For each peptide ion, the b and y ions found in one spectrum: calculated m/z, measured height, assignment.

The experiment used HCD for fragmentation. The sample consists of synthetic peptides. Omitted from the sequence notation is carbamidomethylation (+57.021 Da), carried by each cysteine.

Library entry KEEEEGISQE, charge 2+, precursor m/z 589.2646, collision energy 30
148.060;0.37 <y1>
258.145;0.05 <b2>
276.119;0.23 <y2>
323.140;0.02 <b5^2+>
351.651;0.02 <b6^2+>
363.151;0.31 <y3>
387.187;0.07 <b3>
408.193;0.04 <b7^2+>
451.709;0.11 <b8^2+>
516.230;0.10 <b4>
645.273;0.14 <b5>
702.294;0.52 <b6>
815.378;1.00 <b7>
902.410;0.29 <b8>
1030.469;0.13 <b9>

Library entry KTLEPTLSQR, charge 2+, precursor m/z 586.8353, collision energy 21
175.119;0.02 <y1>
230.150;0.16 <b2>
343.234;0.08 <b3>
351.201;0.02 <y6^2+>
390.210;0.03 <y3>
472.277;0.52 <b4>
522.788;0.06 <y9^2+>
569.329;0.05 <b5>
701.394;1.00 <y6>
830.437;0.20 <y7>
943.521;0.36 <y8>
1044.568;0.62 <y9>

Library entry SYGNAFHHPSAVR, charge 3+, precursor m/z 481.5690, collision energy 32
175.119;0.10 <y1>
251.103;0.12 <b2>
265.158;0.09 <y5^2+>
308.124;0.03 <b3>
333.688;0.08 <y6^2+>
345.224;0.02 <y3>
402.217;0.17 <y7^2+>
432.257;0.06 <y4>
475.751;0.09 <y8^2+>
511.270;0.11 <y9^2+>
529.309;0.79 <y5>
568.291;0.10 <y10^2+>
596.802;1.00 <y11^2+>
666.368;0.42 <y6>
678.334;0.06 <y12^2+>
803.427;0.17 <y7>
950.495;0.03 <y8>

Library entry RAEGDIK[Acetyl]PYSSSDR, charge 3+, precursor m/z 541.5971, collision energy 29
175.119;0.06 <y1>
357.188;0.01 <b3>
406.183;0.24 <y7^2+>
406.717;0.02 <b7^2+>
464.210;0.04 <y4>
491.235;0.05 <y8^2+>
529.237;0.16 <b5>
551.242;0.17 <y5>
642.321;0.17 <b6>
714.305;0.11 <y6>
811.358;1.00 <y7>
812.426;0.27 <b7>

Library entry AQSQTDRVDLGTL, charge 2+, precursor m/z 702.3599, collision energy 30
132.102;0.21 <y1>
200.103;0.96 <b2>
233.150;0.50 <y2>
287.135;0.17 <b3>
290.171;0.12 <y3>
403.255;0.03 <y4>
415.194;0.03 <b4>
501.236;0.15 <b9^2+>
516.241;0.03 <b5>
518.282;0.01 <y5>
557.778;0.05 <b10^2+>
586.289;0.08 <b11^2+>
636.813;0.09 <b12^2+>
666.841;0.04 <y12^2+>
773.452;0.09 <y7>
787.369;0.14 <b7>
886.438;0.14 <b8>
888.479;0.13 <y8>
989.526;0.35 <y9>
1001.465;0.59 <b9>
1114.549;0.39 <b10>
1117.585;0.16 <y10>
1171.570;0.42 <b11>
1204.617;1.00 <y11>
1272.618;0.07 <b12>

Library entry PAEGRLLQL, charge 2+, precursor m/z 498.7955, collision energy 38
132.102;0.06 <y1>
169.097;0.26 <b2>
256.135;0.06 <b5^2+>
260.160;0.04 <y2>
298.140;0.04 <b3>
312.677;0.04 <b6^2+>
369.219;0.04 <b7^2+>
373.245;0.01 <y3>
433.248;0.03 <b8^2+>
511.262;0.12 <b5>
624.346;0.10 <b6>
642.430;0.01 <y5>
699.451;0.34 <y6>
737.430;0.16 <b7>
828.494;0.58 <y7>
865.489;0.07 <b8>
899.531;1.00 <y8>

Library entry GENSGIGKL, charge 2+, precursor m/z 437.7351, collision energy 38
132.102;0.30 <y1>
187.071;0.79 <b2>
260.197;0.52 <y2>
301.114;0.08 <b3>
317.218;1.00 <y3>
372.188;0.08 <b8^2+>
388.146;0.05 <b4>
430.302;0.21 <y4>
445.168;0.03 <b5>
487.324;0.35 <y5>
574.356;0.29 <y6>
688.399;0.21 <y7>

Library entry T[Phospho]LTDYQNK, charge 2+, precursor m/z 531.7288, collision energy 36
147.113;0.57 <y1>
261.156;1.00 <y2>
295.105;0.04 <b2>
389.214;0.23 <y3>
552.278;0.91 <y4>
667.305;0.43 <y5>
768.352;0.43 <y6>
881.436;0.06 <y7>

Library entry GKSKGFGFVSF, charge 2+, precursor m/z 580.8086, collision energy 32
166.086;0.68 <y1>
186.124;0.15 <b2>
253.118;1.00 <y2>
273.156;0.03 <b3>
352.187;0.02 <y3>
401.251;0.07 <b4>
405.219;0.11 <b8^2+>
454.753;0.04 <b9^2+>
458.272;0.04 <b5>
498.269;0.07 <b10^2+>
605.341;0.11 <b6>
662.362;0.06 <b7>
809.430;0.50 <b8>
888.461;0.03 <y8>
908.499;0.48 <b9>
975.493;0.11 <y9>
995.531;0.09 <b10>

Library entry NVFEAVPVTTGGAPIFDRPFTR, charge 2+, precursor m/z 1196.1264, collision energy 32
175.119;0.19 <y1>
214.119;0.23 <b2>
361.187;0.17 <b3>
490.230;0.29 <b4>
520.288;0.42 <y4>
561.267;0.62 <b5>
660.335;0.24 <b6>
667.354;0.06 <y12^2+>
676.389;1.00 <y5>
717.878;0.04 <y13^2+>
768.402;0.04 <y14^2+>
866.462;0.77 <y16^2+>
915.997;0.14 <y17^2+>
951.515;0.42 <y18^2+>
1016.037;0.07 <y19^2+>
1089.571;0.12 <y20^2+>
1139.105;0.06 <y21^2+>
1148.621;0.06 <y9>
1243.632;0.04 <b13>
1333.701;0.05 <y12>
1535.797;0.05 <y14>
1715.864;0.23 <b17>
1731.918;0.30 <y16>
1871.965;0.09 <b18>